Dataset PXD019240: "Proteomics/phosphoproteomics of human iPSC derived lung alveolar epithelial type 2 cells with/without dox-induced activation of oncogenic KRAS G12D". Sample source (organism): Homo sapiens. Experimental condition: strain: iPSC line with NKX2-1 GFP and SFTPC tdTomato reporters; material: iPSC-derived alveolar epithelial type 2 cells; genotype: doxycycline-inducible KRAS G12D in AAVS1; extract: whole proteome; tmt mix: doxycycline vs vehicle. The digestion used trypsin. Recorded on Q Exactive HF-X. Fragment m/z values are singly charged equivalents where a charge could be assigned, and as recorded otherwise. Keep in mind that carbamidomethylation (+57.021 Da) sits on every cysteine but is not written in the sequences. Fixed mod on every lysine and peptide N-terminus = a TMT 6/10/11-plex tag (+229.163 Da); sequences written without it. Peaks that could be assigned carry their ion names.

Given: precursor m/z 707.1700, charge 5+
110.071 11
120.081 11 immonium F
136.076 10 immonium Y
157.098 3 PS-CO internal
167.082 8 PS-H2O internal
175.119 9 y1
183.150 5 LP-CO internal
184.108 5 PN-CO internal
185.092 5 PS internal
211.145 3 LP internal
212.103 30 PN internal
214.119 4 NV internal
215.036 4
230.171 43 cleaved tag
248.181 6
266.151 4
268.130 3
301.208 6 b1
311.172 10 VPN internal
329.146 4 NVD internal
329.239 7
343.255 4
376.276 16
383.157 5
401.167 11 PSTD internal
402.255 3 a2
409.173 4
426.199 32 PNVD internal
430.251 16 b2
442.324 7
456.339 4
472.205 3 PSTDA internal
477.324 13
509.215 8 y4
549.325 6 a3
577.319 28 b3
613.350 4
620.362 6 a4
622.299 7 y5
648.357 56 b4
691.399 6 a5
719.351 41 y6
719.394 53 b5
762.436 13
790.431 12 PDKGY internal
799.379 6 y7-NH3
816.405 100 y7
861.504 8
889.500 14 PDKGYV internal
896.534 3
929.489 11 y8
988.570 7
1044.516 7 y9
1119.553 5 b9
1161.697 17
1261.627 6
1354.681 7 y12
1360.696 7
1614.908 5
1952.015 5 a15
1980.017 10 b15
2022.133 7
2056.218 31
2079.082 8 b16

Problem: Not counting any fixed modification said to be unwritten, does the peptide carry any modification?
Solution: No, nothing to report.

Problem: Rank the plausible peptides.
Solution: AEFAAPSTDAPDKGYVVPNVDLPPLCSSR, probability 99%

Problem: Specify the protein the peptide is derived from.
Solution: Exosome complex component RRP43 (EXOSC8, Q96B26), residues 64 to 92.

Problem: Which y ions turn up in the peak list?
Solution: y1, y4, y5, y6, y7, y8, y9 and y12.

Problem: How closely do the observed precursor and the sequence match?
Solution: The error is +0.4 ppm relative to the theoretical m/z of 707.1697.